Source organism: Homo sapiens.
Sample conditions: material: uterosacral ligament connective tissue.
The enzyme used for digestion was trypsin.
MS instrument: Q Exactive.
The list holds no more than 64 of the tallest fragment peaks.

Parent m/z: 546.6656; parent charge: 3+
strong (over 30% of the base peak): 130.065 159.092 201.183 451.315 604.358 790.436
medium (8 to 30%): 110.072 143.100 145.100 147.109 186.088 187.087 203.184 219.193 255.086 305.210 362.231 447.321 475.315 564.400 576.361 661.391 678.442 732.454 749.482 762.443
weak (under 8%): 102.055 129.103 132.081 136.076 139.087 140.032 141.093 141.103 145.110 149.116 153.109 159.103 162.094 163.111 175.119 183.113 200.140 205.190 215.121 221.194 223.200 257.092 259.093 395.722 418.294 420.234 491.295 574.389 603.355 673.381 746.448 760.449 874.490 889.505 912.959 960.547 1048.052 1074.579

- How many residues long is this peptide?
  A total of 9 residues.

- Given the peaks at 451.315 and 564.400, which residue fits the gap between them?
  Here the gap is 113.085, a match for leucine or isoleucine (L/I) with its residue mass of 113.084.

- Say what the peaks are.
  y1+ +K(itraq8) at 451.315 | y2+ +I at 564.400 | y3+ +N at 678.442 | y4+ +A at 749.482 | b1+ +(itraq8)-G at 362.231 | b2+ +L at 475.315 | b3+ +E at 604.358 | b4+ +W at 790.436 | b5+ +V at 889.505 | b6+ +A at 960.547 | b7+ +N at 1074.579 | y4-NH3+ at 732.454 | a2+ at 447.321 | a3+ at 576.361 | a4+ at 762.443 | int(AN) at 186.088 | E immonium at 102.055 | W immonium at 159.092 | tag ion at 305.210

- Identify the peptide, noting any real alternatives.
  (itraq8)-GLEWVANIK(itraq8) (99%)

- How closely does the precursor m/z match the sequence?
  Expected m/z 546.6660; deviation -0.7 ppm.

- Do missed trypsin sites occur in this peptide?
  Missed cleavages: none.

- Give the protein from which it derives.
  Immunoglobulin heavy variable 3-7 (IGHV3-7, P01780), residues 63 to 71.

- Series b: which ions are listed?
  b1, b2, b3, b4, b5, b6 and b7.